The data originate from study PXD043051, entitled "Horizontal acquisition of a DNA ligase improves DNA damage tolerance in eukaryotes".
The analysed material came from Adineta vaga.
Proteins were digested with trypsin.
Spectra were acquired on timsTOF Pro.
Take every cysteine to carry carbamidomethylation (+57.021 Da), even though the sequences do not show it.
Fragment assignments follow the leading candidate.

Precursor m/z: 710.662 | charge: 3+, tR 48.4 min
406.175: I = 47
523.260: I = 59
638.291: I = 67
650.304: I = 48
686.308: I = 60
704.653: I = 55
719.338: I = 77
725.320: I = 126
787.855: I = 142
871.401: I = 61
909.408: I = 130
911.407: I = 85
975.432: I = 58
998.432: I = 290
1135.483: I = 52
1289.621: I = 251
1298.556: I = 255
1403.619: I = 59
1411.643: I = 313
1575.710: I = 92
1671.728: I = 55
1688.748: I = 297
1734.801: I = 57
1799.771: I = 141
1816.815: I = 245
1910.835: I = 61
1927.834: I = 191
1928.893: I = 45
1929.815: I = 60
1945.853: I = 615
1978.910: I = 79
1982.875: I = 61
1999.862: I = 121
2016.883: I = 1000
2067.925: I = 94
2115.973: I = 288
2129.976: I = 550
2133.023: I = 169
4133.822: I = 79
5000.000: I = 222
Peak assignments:
* 523.260 = y_4+
* 638.291 = y_5+
* 725.320 = y_6+
* 911.407 = y_7+
* 998.432 = y_8+
* 1135.483 = y_9+
* 1298.556 = y_10+
* 1411.643 = y_11+
* 787.855 = y_12++
* 1688.748 = y_13+
* 1816.815 = y_14+
* 1945.853 = y_15+
* 2016.883 = y_16+
* 719.338 = b_6+
* 1671.728 = y_13-NH3+
* 1799.771 = y_14-NH3+
* 1927.834 = y_15-H2O+
* 1999.862 = y_16-NH3+
* 704.653 = precursor-H2O+++
* 2129.976 = precursor+
* 406.175 = internal-QNY
Match: IAEQNYIYHSWSDNYAR (0.99)
Chemical formula: C96H132N26O30 | Matched intensity: 71% | Cleavages seen: 13 of 16 | Source protein: Peptidase C51 domain-containing protein (EDS130_LOCUS23196, A0A814TIX3) | Residues: 137-153 | Residues whose order the peaks leave open: N14-R17